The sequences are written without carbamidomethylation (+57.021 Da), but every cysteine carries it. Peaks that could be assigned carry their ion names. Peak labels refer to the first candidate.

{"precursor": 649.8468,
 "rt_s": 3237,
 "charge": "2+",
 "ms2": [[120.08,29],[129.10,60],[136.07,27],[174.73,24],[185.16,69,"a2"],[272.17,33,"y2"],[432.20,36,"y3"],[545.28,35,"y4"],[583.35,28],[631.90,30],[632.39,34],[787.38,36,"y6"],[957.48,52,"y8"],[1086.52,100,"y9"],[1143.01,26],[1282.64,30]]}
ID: VLEGLNQLCPR (99%)
Elemental formula: C55H95N17O17S; Mass error: -1.7 ppm; Share of listed intensity explained: 55%; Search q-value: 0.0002; Observed mass: 1297.679 Da; Residues the ladder does not order: V1-L2, G4-L5, N6-Q7, P10-R11

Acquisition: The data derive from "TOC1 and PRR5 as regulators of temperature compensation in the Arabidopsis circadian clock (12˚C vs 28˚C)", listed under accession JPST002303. Sample: Arabidopsis thaliana. Digestion: trypsin. The instrument in this experiment was Orbitrap Exploris 480; ions were fragmented by HCD.